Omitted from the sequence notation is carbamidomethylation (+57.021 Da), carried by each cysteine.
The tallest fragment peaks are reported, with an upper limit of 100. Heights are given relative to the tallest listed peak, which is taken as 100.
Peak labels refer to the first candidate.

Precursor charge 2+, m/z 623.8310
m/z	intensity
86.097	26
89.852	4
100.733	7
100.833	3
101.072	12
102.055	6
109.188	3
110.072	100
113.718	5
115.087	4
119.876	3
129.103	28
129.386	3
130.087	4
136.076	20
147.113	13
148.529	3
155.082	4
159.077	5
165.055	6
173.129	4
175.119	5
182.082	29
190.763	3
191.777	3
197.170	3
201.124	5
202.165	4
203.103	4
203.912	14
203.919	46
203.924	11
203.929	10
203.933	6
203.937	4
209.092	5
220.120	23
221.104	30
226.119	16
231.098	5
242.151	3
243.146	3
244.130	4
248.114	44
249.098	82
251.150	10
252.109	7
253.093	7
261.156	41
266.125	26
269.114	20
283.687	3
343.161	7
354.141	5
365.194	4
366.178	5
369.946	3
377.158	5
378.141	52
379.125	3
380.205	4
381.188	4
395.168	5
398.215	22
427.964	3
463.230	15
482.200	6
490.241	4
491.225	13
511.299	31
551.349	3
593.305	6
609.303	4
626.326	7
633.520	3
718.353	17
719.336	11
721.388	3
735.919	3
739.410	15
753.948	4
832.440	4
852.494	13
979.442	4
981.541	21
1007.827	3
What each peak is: y1 +K at 147.11, y2 +N at 261.16, y3 +H at 398.22, y4 +L at 511.30, y5 +D at 626.33, y6 +L at 739.41, y7 +I at 852.49, y8 +E at 981.54, b2 +QH at 266.13, b3 +E at 395.17, y1-H2O at 129.10, y1-NH3 at 130.09, y2-H2O at 243.15, y2-NH3 at 244.13, y3-H2O at 380.21, y3-NH3 at 381.19, y5-NH3 at 609.30, b2-H2O at 248.11, b2-NH3 at 249.10, b3-H2O at 377.16, b3-NH3 at 378.14, b4-H2O at 490.24, b4-NH3 at 491.23, b6-H2O at 718.35, b6-NH3 at 719.34, a1 at 101.07, internal-LH at 251.15, internal-HN at 252.11, internal-LHN at 365.19, internal-DLH at 366.18, imm L/I at 86.10, imm E at 102.06, imm H at 110.07
Sequence: QHEILDLHNK
ID confidence: very strong
Mods: none | Chemical formula: C54H87N17O17 | Calculated monoisotopic mass: 1245.6466 Da | Intensity explained: 61% | Bonds covered: 8 of 9 | Observed mass: 1245.647 Da | Residues the ladder does not order: Q1-H2

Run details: The protein sample was treated with trypsin for digestion. Spectrometer: Q Exactive.